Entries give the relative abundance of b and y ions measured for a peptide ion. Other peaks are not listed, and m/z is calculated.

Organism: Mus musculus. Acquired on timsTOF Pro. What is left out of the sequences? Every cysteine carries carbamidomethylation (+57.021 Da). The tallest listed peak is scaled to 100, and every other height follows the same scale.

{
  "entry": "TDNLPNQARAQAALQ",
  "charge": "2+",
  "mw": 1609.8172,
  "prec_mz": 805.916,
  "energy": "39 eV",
  "peak_list": [[1081.538, 70, "b10"], [1070.570, 42, "y10"], [956.527, 45, "y9"], [854.400, 27, "b8"], [828.469, 33, "y8"], [783.363, 56, "b7"], [757.432, 53, "y7"], [601.330, 38, "y6"], [530.293, 9, "y5"], [444.209, 75, "b4"], [402.235, 57, "y4"], [331.125, 100, "b3"]]
}

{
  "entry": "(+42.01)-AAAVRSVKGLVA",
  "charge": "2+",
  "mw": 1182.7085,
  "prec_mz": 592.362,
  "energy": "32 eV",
  "peak_list": [[995.600, 51, "b10"], [928.594, 87, "y9"], [882.516, 50, "b9"], [829.525, 83, "y8"], [825.494, 14, "b8"], [697.399, 87, "b7"], [673.424, 16, "y7"], [598.331, 26, "b6"], [511.299, 100, "b5"], [487.324, 49, "y5"], [359.229, 31, "y4"]]
}

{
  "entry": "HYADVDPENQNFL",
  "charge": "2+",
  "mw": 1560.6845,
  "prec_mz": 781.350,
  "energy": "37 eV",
  "peak_list": [[1041.427, 17, "b9"], [976.437, 19, "y8"], [927.384, 41, "b8"], [861.410, 28, "y7"], [798.342, 25, "b7"], [764.357, 17, "y6"], [701.289, 100, "b6"], [635.315, 17, "y5"], [586.262, 65, "b5"], [521.272, 23, "y4"], [487.194, 52, "b4"], [393.213, 35, "y3"], [372.167, 35, "b3"], [301.130, 22, "b2"]]
}

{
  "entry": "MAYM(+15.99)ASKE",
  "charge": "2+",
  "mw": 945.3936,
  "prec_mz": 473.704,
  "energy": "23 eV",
  "peak_list": [[815.360, 72, "y7"], [799.348, 7, "b7"], [744.323, 100, "y6"], [671.253, 29, "b6"], [584.221, 27, "b5"], [581.260, 38, "y5"], [513.184, 35, "b4"], [434.225, 71, "y4"], [366.148, 32, "b3"], [363.187, 43, "y3"]]
}

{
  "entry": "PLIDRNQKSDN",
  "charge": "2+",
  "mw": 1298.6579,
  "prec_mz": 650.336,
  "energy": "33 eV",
  "peak_list": [[1089.528, 14, "y9"], [1052.585, 35, "b9"], [976.444, 64, "y8"], [965.553, 42, "b8"], [861.417, 41, "y7"], [837.458, 73, "b7"], [709.399, 76, "b6"], [705.316, 73, "y6"], [591.273, 100, "y5"], [463.215, 79, "y4"], [439.255, 89, "b4"]]
}

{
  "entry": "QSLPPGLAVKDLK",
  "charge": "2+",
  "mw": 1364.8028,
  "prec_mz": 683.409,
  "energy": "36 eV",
  "peak_list": [[1037.635, 53, "y10"], [940.583, 35, "y9"], [843.530, 52, "y8"], [786.508, 29, "y7"], [693.393, 12, "b7"], [580.309, 75, "b6"], [503.319, 100, "y4"], [329.182, 78, "b3"]]
}

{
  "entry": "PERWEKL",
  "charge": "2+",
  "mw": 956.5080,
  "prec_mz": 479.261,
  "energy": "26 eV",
  "peak_list": [[860.462, 68, "y6"], [826.421, 100, "b6"], [731.420, 38, "y5"], [698.326, 75, "b5"], [575.319, 59, "y4"], [569.283, 29, "b4"], [389.239, 60, "y3"], [383.204, 55, "b3"]]
}

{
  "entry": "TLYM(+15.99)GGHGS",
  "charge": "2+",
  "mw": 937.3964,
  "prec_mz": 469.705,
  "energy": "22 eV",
  "peak_list": [[837.356, 9, "y8"], [776.340, 2, "b7"], [724.272, 100, "y7"], [561.209, 12, "y6"], [525.238, 14, "b4"], [414.173, 32, "y5"], [378.202, 11, "b3"], [357.152, 18, "y4"]]
}